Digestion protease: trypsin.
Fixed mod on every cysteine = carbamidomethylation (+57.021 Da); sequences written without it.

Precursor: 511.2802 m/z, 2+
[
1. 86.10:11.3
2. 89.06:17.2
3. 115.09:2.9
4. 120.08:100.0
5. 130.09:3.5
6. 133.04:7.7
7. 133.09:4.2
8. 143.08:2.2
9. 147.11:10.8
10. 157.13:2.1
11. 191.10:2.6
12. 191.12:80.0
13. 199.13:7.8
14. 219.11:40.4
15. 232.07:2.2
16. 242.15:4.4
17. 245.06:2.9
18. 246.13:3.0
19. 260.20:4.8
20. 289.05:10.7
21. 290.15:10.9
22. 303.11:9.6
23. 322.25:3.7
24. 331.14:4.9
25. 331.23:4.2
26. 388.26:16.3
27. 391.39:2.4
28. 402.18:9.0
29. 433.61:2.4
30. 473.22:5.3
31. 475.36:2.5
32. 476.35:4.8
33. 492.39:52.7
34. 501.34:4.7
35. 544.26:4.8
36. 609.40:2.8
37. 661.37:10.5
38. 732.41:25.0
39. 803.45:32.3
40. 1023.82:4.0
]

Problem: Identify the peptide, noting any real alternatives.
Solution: {"AFAACLGAIK": "99%"}

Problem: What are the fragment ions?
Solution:
147.11  y1 +K
260.20  y2 +I
331.23  y3 +A
388.26  y4 +G
501.34  y5 +L
661.37  y6 +C
732.41  y7 +A
803.45  y8 +A
219.11  b2 +AF
290.15  b3 +A
130.09  y1-NH3
191.12  a2
115.09  internal AA-CO
143.08  internal AA
232.07  internal AC
242.15  internal LGA
303.11  internal AAC
331.14  internal CLG
402.18  internal ACLG
86.10  imm(L/I)
120.08  imm(F)
133.04  imm(C(cam))

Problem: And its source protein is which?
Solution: Formimidoyltransferase-cyclodeaminase (Ftcd, O88618), residues 415 to 424.

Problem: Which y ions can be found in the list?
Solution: y1, y2, y3, y4, y5, y6, y7 and y8.

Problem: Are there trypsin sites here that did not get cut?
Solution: Missed sites: 0.

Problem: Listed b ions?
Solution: b2 and b3.